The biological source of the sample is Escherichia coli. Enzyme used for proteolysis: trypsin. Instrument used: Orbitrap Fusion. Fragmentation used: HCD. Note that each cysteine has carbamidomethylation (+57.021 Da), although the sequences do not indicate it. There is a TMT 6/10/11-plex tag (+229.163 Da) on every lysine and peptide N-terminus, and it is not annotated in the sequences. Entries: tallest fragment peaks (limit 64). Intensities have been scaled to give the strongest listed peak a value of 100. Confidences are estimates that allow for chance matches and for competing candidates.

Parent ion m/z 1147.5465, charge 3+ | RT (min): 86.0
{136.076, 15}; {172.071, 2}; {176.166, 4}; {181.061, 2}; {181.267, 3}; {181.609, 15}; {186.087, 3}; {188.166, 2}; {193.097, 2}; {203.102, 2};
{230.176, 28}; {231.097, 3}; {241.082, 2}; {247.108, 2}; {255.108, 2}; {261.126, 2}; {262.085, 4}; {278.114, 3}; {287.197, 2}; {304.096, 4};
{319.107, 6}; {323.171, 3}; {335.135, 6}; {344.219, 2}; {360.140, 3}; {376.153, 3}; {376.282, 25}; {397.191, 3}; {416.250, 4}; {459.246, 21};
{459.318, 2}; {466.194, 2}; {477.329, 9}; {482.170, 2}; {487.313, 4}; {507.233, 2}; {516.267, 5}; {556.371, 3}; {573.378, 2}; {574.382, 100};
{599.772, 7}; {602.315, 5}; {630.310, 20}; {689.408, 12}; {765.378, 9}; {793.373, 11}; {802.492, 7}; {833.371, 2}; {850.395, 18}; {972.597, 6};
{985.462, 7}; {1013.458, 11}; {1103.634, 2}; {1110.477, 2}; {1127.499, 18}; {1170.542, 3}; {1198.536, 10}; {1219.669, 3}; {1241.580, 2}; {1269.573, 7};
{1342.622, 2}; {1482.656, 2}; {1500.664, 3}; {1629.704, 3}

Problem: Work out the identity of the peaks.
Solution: 376.282 (y1 +K), 477.329 (y2 +T), 574.382 (y3 +P), 689.408 (y4 +D), 802.492 (y5 +L), 972.597 (y7 +GI), 1103.634 (y8 +M), 287.197 (b1 +G), 344.219 (b2 +G), 459.246 (b3 +D), 516.267 (b4 +G), 630.310 (b5 +N), 793.373 (b6 +Y), 850.395 (b7 +G), 1013.458 (b8 +Y), 1127.499 (b9 +N), 1198.536 (b10 +A), 1269.573 (b11 +A), 459.318 (y2-H2O), 556.371 (y3-H2O), 833.371 (b7-NH3), 1110.477 (b9-NH3), 1482.656 (b13-NH3), 602.315 (a5), 765.378 (a6), 985.462 (a8), 1170.542 (a10), 1241.580 (a11), 172.071 (int GN), 186.087 (int NA), 203.102 (int TE-CO), 231.097 (int TE), 261.126 (int M[Oxidation]I), 262.085 (int NM[Oxidation]), 278.114 (int NY), 304.096 (int DMG), 319.107 (int GNM[Oxidation]), 335.135 (int GNY), 360.140 (int TEE), 482.170 (int YGNM[Oxidation]), 136.076 (immonium Y)

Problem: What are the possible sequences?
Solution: GGDGNYGYNAATEEYGNM[Oxidation]IDMGILDPTK (confidence 90%) or GGDGNYGYNAATEEYGNMIDM[Oxidation]GILDPTK (confidence 10%)

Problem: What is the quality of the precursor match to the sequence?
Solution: +6.5 ppm, based on a calculated m/z of 1147.5391.